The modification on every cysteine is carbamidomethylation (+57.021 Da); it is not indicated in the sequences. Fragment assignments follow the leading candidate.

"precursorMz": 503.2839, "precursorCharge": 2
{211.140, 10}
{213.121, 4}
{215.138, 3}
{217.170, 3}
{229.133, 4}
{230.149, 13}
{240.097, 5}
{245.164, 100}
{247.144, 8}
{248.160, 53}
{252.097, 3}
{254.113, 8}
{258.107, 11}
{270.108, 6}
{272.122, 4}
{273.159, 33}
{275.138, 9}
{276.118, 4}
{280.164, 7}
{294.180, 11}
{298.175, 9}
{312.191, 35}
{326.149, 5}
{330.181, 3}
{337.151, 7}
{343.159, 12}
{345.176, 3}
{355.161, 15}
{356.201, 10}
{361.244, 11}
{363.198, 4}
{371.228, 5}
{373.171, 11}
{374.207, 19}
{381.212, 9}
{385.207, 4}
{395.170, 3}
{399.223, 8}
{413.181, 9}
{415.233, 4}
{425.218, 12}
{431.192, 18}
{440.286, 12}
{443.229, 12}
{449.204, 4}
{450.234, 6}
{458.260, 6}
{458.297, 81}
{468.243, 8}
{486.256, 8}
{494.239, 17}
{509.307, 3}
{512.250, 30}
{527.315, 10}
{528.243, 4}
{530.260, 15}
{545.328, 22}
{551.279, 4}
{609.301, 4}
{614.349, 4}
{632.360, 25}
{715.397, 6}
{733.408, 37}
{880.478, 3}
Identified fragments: 215.138 -> internal-IT, 230.149 -> y2-18, 245.164 -> a2, 248.160 -> y2, 254.113 -> internal-SSP-18, 258.107 -> internal-TSS-18, 272.122 -> internal-SSP, 273.159 -> b2, 276.118 -> internal-TSS, 280.164 -> internal-SPI-18, 294.180 -> internal-PIT-18, 298.175 -> internal-SPI, 312.191 -> internal-PIT, 361.244 -> y3, 373.171 -> internal-TSSP, 374.207 -> b3, 385.207 -> internal-SSPI, 399.223 -> internal-SPIT, 440.286 -> y4-18, 443.229 -> b4-18, 458.297 -> y4, 527.315 -> y5-18, 530.260 -> b5-18, 545.328 -> y5, 614.349 -> y6-18, 632.360 -> y6, 715.397 -> y7-18, 733.408 -> y7, 880.478 -> y8
Assignment: (+26)-VFTSSPITK (90%)
PTMs: an acetaldehyde adduct on the N-terminus
Theoretical neutral mass: 1004.5542 Da
Mass error: -1.0 ppm
Matched intensity: 69%
Backbone bonds with an ion: 7 of 8
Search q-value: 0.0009
Precursor neutral mass: 1004.553 Da
Stretches of unproven order: T8-K9

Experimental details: The specimen is from Arabidopsis thaliana. Conditions of this sample: extract: IgG bead affinity purification, in-gel tryptic digest. Peptides were produced with trypsin as the protease. Instrument of acquisition: maXis.